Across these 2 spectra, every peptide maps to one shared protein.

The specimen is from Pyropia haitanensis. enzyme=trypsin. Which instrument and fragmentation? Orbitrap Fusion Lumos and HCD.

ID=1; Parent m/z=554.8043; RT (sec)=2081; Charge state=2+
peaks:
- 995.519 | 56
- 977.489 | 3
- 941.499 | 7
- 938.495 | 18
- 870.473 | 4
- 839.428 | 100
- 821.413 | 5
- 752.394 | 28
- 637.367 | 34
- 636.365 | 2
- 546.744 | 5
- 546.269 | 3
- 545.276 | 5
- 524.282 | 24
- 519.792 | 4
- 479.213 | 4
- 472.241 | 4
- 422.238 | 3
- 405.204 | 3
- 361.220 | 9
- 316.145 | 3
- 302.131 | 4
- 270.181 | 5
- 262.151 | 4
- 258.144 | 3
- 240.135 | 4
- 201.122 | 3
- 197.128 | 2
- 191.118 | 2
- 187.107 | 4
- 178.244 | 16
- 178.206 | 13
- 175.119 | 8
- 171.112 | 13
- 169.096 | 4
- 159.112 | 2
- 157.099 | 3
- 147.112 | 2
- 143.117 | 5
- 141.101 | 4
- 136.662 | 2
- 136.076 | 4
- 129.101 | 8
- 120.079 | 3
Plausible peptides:
1. LGVSDLYVSR, probability 99%
Peak annotations: 129.101 -> internal GV-28, 136.076 -> imm(Y), 143.117 -> a_2, 157.099 -> internal GV, 159.112 -> internal VS-28, 169.096 -> internal VS-18, 171.112 -> b_2, 175.119 -> y_1, 187.107 -> internal VS, 262.151 -> y_2, 270.181 -> b_3, 361.220 -> y_3, 472.241 -> b_5, 479.213 -> internal SDLY, 524.282 -> y_4, 637.367 -> y_5, 752.394 -> y_6, 821.413 -> y_7-18, 839.428 -> y_7, 938.495 -> y_8, 995.519 -> y_9

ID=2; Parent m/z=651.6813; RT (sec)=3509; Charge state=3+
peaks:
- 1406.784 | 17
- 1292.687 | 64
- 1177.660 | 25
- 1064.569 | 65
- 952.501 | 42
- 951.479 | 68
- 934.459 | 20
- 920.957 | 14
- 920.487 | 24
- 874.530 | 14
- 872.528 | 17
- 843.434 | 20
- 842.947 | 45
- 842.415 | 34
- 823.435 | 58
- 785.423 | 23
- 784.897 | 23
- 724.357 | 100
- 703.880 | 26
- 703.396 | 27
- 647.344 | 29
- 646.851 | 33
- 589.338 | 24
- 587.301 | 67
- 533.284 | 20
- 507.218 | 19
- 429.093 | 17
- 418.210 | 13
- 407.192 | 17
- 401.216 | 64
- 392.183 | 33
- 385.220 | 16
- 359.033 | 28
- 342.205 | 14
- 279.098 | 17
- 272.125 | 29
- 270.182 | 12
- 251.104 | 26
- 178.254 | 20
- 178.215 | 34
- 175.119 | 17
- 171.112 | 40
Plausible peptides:
1. LGVDYIDLLQVHWPER, probability 99%
Peak annotations: 171.112 -> b_2, 175.119 -> y_1, 251.104 -> internal DY-28, 270.182 -> b_3, 272.125 -> internal GVD, 279.098 -> internal DY, 342.205 -> internal IDL, 392.183 -> internal DYI, 401.216 -> y_3, 587.301 -> y_4, 589.338 -> y_9^2, 646.851 -> y_10^2, 703.396 -> y_11^2, 724.357 -> y_5, 823.435 -> y_6, 842.415 -> y_13^2, 920.487 -> y_15^2, 934.459 -> y_7-17, 951.479 -> y_7, 1064.569 -> y_8, 1177.660 -> y_9, 1292.687 -> y_10

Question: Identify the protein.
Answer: Uncharacterized protein (I4F81_008753, A0ACC3C8N7, Pyropia yezoensis).

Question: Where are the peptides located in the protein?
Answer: LGVSDLYVSR (8-17), LGVDYIDLLQVHWPER (139-154).

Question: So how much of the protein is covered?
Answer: The covered part amounts to 26 of 405 residues (6%).